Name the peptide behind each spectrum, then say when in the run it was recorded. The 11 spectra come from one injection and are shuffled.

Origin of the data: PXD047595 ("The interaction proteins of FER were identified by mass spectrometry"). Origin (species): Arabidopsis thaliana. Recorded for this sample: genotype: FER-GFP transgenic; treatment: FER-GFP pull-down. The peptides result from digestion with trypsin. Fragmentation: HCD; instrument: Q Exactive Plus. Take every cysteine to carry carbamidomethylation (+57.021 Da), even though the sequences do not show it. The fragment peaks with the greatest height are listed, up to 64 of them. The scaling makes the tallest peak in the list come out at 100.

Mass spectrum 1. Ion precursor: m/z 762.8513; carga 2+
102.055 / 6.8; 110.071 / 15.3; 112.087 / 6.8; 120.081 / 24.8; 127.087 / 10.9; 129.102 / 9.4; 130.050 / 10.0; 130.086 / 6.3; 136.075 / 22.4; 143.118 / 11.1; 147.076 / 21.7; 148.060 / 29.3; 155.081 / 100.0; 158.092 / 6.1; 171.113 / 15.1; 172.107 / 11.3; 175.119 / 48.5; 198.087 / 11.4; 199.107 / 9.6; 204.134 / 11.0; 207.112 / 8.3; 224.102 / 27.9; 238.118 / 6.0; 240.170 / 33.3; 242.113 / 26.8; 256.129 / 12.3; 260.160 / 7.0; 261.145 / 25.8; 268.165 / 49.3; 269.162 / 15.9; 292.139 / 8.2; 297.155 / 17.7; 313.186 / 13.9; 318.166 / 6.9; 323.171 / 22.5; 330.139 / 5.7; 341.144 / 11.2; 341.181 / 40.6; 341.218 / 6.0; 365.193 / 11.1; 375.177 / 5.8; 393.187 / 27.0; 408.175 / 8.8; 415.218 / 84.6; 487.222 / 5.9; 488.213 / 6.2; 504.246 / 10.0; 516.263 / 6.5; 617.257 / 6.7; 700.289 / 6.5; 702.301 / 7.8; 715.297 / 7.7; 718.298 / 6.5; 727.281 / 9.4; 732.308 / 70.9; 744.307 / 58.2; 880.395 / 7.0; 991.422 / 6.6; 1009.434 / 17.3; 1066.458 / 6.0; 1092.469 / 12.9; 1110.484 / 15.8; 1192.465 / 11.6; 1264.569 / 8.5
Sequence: TPGHPENFETPGIE
P(correct): 99%
Close rivals: -
Fragment matches:
y(4) 415.218
int(PGI) 268.165
y(1) 148.060
b(4) 393.187
y(2) 261.145
imm. F 120.081
b(9) 1009.434
b(10) 1110.484
imm. H 110.071
a(2) 171.113
b(10)-H2O 1092.469
b(3) 256.129
int(PEN) 341.144
a(4) 365.193
y(1)-H2O 130.050
b(2) 199.107
int(PGH) 292.139
b(8) 880.395
y(3) 318.166
imm. E 102.055
int(PENFE) 617.257
b(9)-H2O 991.422
y(5) 516.263
int(PENFET) 718.298
int(PENF) 488.213
b(3)-H2O 238.118
b(4)-H2O 375.177
Retention time: 63.7 min

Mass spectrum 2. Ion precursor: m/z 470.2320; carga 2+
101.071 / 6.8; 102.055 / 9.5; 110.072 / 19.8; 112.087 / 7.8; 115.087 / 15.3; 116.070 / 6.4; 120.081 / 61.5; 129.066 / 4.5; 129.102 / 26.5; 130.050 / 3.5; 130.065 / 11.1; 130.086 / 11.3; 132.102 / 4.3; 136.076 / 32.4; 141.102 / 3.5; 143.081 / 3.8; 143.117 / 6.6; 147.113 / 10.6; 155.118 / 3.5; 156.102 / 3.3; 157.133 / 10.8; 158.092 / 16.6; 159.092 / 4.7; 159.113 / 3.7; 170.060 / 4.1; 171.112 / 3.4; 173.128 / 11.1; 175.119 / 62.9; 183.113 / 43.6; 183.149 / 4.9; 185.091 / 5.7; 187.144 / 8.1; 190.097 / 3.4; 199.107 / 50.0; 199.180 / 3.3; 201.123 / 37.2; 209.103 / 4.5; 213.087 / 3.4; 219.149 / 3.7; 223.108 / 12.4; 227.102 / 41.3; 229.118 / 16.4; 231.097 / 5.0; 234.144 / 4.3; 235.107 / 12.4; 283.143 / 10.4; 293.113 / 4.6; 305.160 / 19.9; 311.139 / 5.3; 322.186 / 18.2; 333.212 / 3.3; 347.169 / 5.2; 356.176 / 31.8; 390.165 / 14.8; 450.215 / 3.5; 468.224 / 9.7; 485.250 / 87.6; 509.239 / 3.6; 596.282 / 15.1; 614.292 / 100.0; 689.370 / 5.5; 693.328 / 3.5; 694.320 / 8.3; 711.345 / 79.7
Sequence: LDPEYFR
P(correct): 99%
Close rivals: -
Fragment matches:
y(4) 614.292
y(3) 485.250
y(5) 711.345
y(1) 175.119
imm. F 120.081
int(PE-CO) 199.107
int(PE) 227.102
a(2) 201.123
imm. Y 136.076
y(5)^2+ 356.176
y(2)-NH3 305.160
y(2) 322.186
y(1)-NH3 158.092
b(2) 229.118
y(4)-H2O 596.282
int(PEY) 390.165
int(YF-CO) 283.143
y(3)-NH3 468.224
imm. E 102.055
y(5)-NH3 694.320
imm. R-NH3 112.087
int(DP-CO) 185.091
int(YF) 311.139
y(5)-H2O^2+ 347.169
int(EY) 293.113
y(5)-H2O 693.328
int(DP) 213.087
Retention time: 63.5 min

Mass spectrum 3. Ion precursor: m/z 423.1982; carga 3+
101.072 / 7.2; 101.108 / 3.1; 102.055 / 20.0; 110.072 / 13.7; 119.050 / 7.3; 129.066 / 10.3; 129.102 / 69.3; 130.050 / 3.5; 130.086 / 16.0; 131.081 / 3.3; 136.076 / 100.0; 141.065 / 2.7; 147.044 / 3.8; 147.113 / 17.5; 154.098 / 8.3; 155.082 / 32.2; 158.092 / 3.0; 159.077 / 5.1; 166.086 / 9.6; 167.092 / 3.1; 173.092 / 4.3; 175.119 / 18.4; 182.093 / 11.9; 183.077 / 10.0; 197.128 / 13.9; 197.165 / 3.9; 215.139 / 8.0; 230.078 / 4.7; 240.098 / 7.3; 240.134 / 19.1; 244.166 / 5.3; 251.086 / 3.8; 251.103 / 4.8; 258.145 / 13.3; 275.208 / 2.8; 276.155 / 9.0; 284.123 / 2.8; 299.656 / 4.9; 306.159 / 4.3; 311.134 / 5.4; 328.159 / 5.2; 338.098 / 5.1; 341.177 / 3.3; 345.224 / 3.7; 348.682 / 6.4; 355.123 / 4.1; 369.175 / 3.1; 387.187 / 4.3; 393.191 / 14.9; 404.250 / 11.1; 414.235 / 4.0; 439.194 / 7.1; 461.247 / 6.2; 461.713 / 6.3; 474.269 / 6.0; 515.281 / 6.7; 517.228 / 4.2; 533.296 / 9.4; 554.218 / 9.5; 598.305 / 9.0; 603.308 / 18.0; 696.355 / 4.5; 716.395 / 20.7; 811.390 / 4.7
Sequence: QAEQDYEKEK
P(correct): 99%
Close rivals: -
Fragment matches:
imm. Y 136.076
y(1)-H2O 129.102
imm. E 102.055
y(1) 147.113
y(1)-NH3 130.086
y(2)-H2O 258.145
b(2)-H2O 182.093
y(3) 404.250
b(2)-NH3 183.077
b(5)-H2O 554.218
y(4) 533.296
y(2) 276.155
a(1) 101.072
b(4)-H2O 439.194
y(4)-H2O 515.281
y(5)^2+ 348.682
y(7)-NH3^2+ 461.713
b(3)-H2O 311.134
y(6) 811.390
y(5) 696.355
int(EKE) 387.187
int(EKE-H2O) 369.175
imm. K 101.108
Retention time: 24.4 min

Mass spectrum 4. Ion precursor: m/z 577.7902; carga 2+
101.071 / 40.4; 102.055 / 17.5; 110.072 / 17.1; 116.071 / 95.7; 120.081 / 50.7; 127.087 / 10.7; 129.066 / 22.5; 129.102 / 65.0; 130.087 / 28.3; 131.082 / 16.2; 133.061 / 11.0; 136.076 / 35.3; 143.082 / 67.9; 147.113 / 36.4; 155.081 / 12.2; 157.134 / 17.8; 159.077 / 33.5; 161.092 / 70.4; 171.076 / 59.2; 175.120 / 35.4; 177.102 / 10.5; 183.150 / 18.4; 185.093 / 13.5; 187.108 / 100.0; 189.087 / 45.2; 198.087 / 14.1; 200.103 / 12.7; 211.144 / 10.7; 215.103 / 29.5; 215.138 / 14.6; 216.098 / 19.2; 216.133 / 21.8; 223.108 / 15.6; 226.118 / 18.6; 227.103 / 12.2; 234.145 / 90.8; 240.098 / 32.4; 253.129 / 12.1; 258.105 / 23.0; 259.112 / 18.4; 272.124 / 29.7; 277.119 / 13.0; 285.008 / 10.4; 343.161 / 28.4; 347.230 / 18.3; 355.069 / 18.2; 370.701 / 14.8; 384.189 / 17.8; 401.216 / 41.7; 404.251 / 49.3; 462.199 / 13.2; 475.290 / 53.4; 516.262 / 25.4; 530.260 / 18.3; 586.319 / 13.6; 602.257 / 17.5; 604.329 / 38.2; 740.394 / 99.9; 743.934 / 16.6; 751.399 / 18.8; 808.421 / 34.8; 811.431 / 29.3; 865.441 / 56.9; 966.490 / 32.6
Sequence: STTGGFEAGISK
P(correct): 99%
Close rivals: -
Fragment matches:
y(2) 234.145
a(2) 161.092
y(1)-H2O 129.102
b(2)-H2O 171.076
y(9) 865.441
y(5) 475.290
imm. F 120.081
y(4) 404.251
b(2) 189.087
y(6) 604.329
y(1) 147.113
y(8) 808.421
y(10) 966.490
b(3)-H2O 272.124
y(1)-NH3 130.087
y(2)-H2O 216.133
int(TGG) 216.098
y(7) 751.399
y(3) 347.230
imm. E 102.055
int(TGG-H2O) 198.087
y(6)-H2O 586.319
Retention time: 49.0 min

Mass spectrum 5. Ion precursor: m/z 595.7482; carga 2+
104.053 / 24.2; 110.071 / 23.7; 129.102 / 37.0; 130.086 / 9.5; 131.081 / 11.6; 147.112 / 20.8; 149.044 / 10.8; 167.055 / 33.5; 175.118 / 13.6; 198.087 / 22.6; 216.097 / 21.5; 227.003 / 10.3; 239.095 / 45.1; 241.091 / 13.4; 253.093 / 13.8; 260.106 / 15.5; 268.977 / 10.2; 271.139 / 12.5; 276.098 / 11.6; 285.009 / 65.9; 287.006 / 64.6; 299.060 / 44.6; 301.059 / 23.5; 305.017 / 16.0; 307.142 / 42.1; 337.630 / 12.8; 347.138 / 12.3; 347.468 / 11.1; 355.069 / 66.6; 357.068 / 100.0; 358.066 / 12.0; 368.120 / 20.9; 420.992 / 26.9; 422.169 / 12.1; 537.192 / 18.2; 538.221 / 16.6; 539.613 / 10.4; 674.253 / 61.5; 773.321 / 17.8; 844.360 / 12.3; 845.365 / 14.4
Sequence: ASGMAVHDDCK
P(correct): 99%
Close rivals: -
Fragment matches:
y(5) 674.253
y(2) 307.142
y(1)-H2O 129.102
imm. M 104.053
imm. H 110.071
b(3)-H2O 198.087
b(3) 216.097
int(HDD) 368.120
y(1) 147.112
y(4) 537.192
y(6) 773.321
int(GMA) 260.106
y(5)^2+ 337.630
y(7) 844.360
b(4) 347.138
y(3) 422.169
a(2) 131.081
int(SGM) 276.098
y(1)-NH3 130.086
Retention time: 23.9 min

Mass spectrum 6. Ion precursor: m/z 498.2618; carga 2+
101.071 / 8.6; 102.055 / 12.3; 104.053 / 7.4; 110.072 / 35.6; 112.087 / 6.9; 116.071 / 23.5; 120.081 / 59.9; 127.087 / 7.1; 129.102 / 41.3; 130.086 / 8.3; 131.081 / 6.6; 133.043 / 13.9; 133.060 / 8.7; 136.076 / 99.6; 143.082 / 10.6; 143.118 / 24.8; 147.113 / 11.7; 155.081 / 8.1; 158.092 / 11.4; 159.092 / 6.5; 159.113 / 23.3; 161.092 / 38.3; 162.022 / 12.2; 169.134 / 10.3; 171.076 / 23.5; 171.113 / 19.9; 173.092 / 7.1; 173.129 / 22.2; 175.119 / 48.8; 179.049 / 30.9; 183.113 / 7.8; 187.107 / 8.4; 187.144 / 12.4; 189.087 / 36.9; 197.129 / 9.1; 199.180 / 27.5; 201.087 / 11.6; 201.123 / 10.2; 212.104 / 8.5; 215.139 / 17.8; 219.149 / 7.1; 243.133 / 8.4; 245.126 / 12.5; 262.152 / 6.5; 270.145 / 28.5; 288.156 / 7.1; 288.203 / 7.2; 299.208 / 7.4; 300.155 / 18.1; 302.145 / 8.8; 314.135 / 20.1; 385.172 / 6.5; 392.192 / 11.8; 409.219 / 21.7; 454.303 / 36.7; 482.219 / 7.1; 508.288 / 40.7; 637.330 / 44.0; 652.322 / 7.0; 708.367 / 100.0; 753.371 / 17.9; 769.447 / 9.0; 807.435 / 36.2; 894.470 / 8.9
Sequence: TSVAEVFSR
P(correct): 99%
Close rivals: -
Fragment matches:
y(6) 708.367
imm. F 120.081
y(1) 175.119
y(5) 637.330
y(4) 508.288
a(2) 161.092
b(2) 189.087
y(7) 807.435
b(3)-H2O 270.145
int(VA-CO) 143.118
b(2)-H2O 171.076
int(SV-CO) 159.113
y(3) 409.219
int(VA) 171.113
int(VAE) 300.155
y(2)-NH3 245.126
imm. E 102.055
y(3)-NH3 392.192
int(AE) 201.087
y(1)-NH3 158.092
y(8) 894.470
int(SV) 187.107
b(3) 288.156
int(AE-CO) 173.092
imm. R-NH3 112.087
y(2) 262.152
Retention time: 63.2 min

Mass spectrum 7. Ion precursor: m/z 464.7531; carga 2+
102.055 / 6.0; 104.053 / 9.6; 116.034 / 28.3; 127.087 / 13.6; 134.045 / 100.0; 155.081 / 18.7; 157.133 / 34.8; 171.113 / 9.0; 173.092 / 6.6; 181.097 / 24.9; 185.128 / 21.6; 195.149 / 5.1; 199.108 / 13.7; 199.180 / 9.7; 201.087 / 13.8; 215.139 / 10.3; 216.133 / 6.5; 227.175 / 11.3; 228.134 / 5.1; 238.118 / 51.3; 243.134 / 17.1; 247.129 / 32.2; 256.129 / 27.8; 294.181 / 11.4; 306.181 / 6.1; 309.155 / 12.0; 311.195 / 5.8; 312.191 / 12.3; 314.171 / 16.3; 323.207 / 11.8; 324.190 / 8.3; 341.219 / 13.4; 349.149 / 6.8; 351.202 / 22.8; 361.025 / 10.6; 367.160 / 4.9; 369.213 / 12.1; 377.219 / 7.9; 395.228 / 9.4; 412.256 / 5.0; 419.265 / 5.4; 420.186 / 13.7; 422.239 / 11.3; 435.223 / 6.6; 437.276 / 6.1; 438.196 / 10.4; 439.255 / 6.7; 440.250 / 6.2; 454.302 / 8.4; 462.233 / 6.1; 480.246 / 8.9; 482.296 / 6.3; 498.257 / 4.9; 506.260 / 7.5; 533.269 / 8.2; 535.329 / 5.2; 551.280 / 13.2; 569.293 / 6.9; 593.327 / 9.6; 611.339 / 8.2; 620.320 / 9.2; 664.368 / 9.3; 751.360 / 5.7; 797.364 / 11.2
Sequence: GPTLLEALD
P(correct): 99%
Close rivals: -
Fragment matches:
y(1) 134.045
b(3)-H2O 238.118
int(AL-CO) 157.133
y(2) 247.129
y(1)-H2O 116.034
b(3) 256.129
int(PT-H2O) 181.097
b(4)-H2O 351.202
int(AL) 185.128
b(2) 155.081
int(LE) 243.134
int(LEA) 314.171
int(EA) 201.087
int(PT) 199.108
a(2) 127.087
a(4) 341.219
int(PTL) 312.191
b(4) 369.213
int(PTL-H2O) 294.181
int(LL) 227.175
int(TL) 215.139
int(LL-CO) 199.180
b(6)-H2O 593.327
b(7)-H2O 664.368
int(PT-CO) 171.113
a(5) 454.302
b(6) 611.339
int(EA-CO) 173.092
b(5) 482.296
imm. E 102.055
a(3) 228.134
Retention time: 75.4 min

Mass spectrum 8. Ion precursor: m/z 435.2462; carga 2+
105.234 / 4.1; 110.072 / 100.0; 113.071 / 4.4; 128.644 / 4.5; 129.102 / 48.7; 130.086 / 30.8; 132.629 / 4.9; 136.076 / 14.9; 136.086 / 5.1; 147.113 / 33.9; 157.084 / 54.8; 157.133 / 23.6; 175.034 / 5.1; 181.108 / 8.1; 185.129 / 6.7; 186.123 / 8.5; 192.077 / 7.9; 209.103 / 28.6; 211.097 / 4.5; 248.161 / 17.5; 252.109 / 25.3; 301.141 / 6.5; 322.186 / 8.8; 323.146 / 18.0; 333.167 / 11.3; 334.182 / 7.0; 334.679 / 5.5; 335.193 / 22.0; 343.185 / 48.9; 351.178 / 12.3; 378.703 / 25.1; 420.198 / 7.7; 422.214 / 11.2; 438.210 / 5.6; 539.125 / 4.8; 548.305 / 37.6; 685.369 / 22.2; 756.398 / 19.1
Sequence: IAHNVSTK
P(correct): 99%
Close rivals: -
Fragment matches:
imm. H 110.072
y(6)^2+ 343.185
y(1)-H2O 129.102
y(5) 548.305
y(1) 147.113
y(1)-NH3 130.086
int(AH) 209.103
int(HN) 252.109
y(7)^2+ 378.703
a(2) 157.133
y(6) 685.369
y(3) 335.193
y(7) 756.398
int(AHN) 323.146
y(2) 248.161
int(HNV) 351.178
int(AHNV) 422.214
b(3) 322.186
int(AH-CO) 181.108
y(6)-H2O^2+ 334.182
b(2) 185.129
int(HNVS) 438.210
Retention time: 16.7 min

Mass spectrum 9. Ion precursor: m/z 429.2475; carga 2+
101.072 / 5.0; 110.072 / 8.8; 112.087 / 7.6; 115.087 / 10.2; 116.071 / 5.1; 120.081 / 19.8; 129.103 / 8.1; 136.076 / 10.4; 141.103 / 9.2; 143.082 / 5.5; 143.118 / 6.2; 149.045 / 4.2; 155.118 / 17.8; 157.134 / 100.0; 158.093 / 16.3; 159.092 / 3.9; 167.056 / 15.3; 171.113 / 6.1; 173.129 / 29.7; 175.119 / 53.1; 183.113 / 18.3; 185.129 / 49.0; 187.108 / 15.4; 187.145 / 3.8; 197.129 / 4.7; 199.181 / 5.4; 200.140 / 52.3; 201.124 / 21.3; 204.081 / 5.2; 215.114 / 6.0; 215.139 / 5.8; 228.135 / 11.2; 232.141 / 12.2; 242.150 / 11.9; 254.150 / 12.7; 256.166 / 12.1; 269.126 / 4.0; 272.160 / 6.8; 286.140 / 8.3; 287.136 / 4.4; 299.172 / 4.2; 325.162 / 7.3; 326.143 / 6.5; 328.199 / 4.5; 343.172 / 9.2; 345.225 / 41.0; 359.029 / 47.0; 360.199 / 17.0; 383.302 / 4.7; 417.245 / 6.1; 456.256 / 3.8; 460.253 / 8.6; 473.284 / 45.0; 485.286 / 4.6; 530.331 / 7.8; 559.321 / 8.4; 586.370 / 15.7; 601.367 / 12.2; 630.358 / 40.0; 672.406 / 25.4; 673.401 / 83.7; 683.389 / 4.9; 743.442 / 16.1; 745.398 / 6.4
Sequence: NIAVDIGR
P(correct): 99%
Close rivals: -
Fragment matches:
y(1) 175.119
a(2) 200.140
y(3) 345.225
y(6) 630.358
y(1)-NH3 158.093
y(7) 743.442
y(2) 232.141
b(2) 228.135
y(4) 460.253
y(5) 559.321
int(AVD) 286.140
imm. R-NH3 112.087
y(2)-NH3 215.114
y(3)-NH3 328.199
b(3) 299.172
Retention time: 54.5 min

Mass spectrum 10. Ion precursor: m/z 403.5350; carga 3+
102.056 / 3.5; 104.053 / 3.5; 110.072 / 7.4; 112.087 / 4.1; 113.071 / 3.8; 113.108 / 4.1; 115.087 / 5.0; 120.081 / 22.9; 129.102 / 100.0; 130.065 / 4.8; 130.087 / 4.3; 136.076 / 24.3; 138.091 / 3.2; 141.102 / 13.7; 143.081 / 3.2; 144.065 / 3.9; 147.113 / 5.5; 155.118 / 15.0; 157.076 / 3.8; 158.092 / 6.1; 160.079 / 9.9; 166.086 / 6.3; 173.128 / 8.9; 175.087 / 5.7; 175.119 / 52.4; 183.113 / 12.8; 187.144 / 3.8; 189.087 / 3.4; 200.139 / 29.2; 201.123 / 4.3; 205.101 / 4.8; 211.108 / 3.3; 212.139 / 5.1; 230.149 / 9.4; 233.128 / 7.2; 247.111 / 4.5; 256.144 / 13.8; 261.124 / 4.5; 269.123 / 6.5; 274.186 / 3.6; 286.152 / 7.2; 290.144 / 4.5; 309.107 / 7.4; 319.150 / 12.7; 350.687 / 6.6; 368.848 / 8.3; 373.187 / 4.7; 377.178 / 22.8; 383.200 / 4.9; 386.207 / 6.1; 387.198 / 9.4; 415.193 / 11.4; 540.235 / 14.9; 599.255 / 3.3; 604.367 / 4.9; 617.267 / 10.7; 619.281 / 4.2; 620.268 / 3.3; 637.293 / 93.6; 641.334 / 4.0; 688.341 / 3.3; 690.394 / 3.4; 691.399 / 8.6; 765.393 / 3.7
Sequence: NLDTKPYSDR
P(correct): 99%
Close rivals: -
Fragment matches:
y(5) 637.293
y(1) 175.119
a(2) 200.139
imm. Y 136.076
y(3) 377.178
y(4) 540.235
y(5)^2+ 319.150
y(1)-NH3 158.092
y(6)^2+ 383.200
y(2) 290.144
y(5)-H2O 619.281
imm. R-NH3 112.087
y(6) 765.393
b(2)-NH3 211.108
y(5)-NH3 620.268
Retention time: 35.3 min

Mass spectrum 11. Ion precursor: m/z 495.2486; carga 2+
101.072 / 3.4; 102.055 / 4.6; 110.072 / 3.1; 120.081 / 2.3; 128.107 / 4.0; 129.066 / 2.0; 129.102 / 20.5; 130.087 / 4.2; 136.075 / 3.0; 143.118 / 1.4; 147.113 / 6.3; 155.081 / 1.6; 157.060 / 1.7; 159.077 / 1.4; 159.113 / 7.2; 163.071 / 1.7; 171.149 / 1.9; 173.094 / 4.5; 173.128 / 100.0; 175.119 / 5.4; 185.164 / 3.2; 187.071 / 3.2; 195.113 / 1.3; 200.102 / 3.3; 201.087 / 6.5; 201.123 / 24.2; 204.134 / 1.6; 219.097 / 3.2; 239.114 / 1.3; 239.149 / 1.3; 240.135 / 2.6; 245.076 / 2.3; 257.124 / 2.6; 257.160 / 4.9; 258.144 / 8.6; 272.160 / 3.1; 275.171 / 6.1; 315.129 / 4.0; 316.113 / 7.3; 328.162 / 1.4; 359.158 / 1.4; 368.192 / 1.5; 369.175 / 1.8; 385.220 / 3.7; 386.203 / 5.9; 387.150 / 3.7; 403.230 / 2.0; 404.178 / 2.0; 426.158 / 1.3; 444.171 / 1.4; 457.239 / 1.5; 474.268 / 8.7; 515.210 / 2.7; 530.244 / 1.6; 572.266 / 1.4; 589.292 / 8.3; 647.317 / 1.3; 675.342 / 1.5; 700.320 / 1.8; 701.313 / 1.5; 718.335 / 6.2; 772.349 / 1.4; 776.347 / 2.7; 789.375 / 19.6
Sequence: SLAEDAQQK
P(correct): 99%
Close rivals: -
Fragment matches:
a(2) 173.128
b(2) 201.123
y(1)-H2O 129.102
y(7) 789.375
y(4) 474.268
y(2)-NH3 258.144
y(5) 589.292
int(AED) 316.113
int(AE) 201.087
y(1) 147.113
y(6) 718.335
y(2) 275.171
y(3)-NH3 386.203
y(2)-H2O 257.160
imm. E 102.055
y(1)-NH3 130.087
int(DAQ) 315.129
int(AEDA) 387.150
y(3)-H2O 385.220
imm. Q 101.072
int(AQ) 200.102
int(DA) 187.071
b(3) 272.160
int(QQ) 257.124
int(ED) 245.076
y(3) 403.230
y(6)-H2O 700.320
y(4)-NH3 457.239
y(6)-NH3 701.313
y(7)-NH3 772.349
int(DA-CO) 159.077
int(EDAQ) 444.171
int(AQQ) 328.162
y(5)-NH3 572.266
Retention time: 27.8 min